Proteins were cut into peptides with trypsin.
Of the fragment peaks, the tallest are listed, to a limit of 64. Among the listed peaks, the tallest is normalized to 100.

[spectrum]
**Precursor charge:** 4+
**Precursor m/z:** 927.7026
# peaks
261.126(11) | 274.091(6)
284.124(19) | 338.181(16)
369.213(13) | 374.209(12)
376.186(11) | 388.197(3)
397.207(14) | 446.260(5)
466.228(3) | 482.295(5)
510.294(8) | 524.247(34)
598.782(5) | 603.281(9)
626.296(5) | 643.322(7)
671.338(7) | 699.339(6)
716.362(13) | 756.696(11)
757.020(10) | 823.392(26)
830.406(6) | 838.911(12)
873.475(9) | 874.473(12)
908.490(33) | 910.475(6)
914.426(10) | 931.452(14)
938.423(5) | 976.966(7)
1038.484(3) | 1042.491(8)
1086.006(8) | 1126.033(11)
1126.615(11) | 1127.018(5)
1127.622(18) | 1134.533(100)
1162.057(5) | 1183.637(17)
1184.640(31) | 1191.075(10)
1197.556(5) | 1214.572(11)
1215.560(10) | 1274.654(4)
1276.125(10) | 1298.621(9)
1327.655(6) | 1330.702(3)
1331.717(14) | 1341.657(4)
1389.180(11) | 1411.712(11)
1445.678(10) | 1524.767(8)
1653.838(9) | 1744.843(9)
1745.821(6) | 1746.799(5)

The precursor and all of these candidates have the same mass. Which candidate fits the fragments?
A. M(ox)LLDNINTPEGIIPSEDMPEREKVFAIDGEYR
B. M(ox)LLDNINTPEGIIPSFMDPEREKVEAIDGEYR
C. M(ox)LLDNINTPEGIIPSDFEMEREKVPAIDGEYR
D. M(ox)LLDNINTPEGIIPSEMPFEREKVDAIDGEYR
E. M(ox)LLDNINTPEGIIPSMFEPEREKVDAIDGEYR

E fits best. b and y ions matched to peaks: 18 for A, 18 for B, 18 for C, 19 for D and 21 for E.

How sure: 0.99
Marked peaks:
ion	m/z
b2	261.126
internal PEG	284.124
y2	338.181
b3	374.209
internal PEGI	397.207
internal PEGII	510.294
y4	524.247
b5	603.281
b6-NH3	699.339
b6	716.362
y19³⁺	756.696
y7	823.392
b7	830.406
y14²⁺	838.911
b8-NH3	914.426
b8	931.452
y8	938.423
y16²⁺	976.966
y17²⁺	1042.491
y18²⁺	1086.006
y19-NH3²⁺	1126.033
y19²⁺	1134.533
y20²⁺	1191.075
b11-NH3	1197.556
b11	1214.572
y22²⁺	1276.125
b12	1327.655
y24²⁺	1389.180